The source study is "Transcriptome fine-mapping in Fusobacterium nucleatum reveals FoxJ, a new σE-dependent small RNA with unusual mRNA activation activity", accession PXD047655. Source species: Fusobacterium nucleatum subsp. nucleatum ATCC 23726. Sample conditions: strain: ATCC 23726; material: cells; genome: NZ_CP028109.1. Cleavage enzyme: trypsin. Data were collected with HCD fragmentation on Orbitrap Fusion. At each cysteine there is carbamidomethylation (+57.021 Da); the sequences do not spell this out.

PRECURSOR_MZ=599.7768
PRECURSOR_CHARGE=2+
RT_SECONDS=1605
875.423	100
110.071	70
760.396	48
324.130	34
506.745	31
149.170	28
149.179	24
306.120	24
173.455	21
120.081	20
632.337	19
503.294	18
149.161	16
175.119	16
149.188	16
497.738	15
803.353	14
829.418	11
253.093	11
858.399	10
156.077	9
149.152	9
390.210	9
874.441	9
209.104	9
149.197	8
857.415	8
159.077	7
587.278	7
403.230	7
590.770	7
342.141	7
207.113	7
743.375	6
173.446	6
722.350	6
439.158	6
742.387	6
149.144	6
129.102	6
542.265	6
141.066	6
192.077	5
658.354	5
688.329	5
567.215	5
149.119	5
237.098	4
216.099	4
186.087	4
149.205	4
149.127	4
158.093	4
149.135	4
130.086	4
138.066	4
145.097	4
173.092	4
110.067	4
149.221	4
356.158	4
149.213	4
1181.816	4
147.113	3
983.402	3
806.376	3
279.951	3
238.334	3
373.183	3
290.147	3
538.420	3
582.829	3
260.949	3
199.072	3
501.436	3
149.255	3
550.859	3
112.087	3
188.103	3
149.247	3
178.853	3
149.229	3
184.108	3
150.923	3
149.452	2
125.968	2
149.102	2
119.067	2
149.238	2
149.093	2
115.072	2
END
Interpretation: DAHN[+0.9840]QELSQR
Match probability: 99%
Other possibilities: none found
Precursor mass error: +1.3 ppm; Bonds covered: 8 of 9; Protein match: OmpA family protein (pdsO, D5REW7); Taxon: Fusobacterium nucleatum; Stretches of unproven order: S8-Q9
Labelled peaks: 175.119 = y1+ +R; 390.210 = y3+ +SQ; 503.294 = y4+ +L; 632.337 = y5+ +E; 760.396 = y6+ +Q; 875.423 = y7+ +N[+0.9840]; 506.745 = y8++ +H; 542.265 = y9++ +A; 324.130 = b3+ +DAH; 439.158 = b4+ +N[+0.9840]; 567.215 = b5+ +Q; 158.093 = y1-NH3+; 373.183 = y3-NH3+; 742.387 = y6-H2O+; 743.375 = y6-NH3+; 857.415 = y7-H2O+; 858.399 = y7-NH3+; 497.738 = y8-H2O++; 306.120 = b3-H2O+; 159.077 = a2+; 590.770 = prec-H2O++; 188.103 = int SQ-CO; 209.104 = int AH; 216.099 = int SQ; 253.093 = int HN[+0.9840]; 110.071 = Imm-H; 112.087 = Imm-R-NH3